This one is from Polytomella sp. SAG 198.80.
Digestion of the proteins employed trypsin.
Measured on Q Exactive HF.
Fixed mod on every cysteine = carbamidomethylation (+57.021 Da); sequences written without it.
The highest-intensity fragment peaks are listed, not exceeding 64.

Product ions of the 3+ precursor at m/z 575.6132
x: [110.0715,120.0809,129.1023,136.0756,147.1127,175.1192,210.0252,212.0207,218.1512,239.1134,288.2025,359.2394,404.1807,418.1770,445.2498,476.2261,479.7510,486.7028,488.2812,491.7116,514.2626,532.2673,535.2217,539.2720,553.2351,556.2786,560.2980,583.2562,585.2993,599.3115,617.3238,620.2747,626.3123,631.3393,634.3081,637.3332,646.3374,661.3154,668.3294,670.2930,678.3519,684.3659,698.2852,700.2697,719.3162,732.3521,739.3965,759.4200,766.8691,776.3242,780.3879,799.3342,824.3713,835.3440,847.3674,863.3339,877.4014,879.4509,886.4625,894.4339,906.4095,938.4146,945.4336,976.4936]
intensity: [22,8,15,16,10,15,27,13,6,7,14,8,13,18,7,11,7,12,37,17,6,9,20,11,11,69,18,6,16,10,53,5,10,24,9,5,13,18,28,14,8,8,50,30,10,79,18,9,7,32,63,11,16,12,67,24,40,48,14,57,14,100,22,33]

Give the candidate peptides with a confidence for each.
1. KM(+15.99)NVAGDVNYEELAR, 98%

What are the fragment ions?
136.0756 imm Y
175.1192 y1
359.2394 y3
488.2812 y4
599.3115 y5-H2O
617.3238 y5
668.3294 y12^2+
780.3879 y6
877.4014 y7-NH3
894.4339 y7

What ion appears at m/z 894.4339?
mz=894.4339; ion=y7; description=the last 7 residues (NYEELAR), charge 1+

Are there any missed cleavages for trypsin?
Cleavage was missed after K1, for a total of 1.

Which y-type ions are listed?
y1, y3, y4, y5, y6, y7 and y12.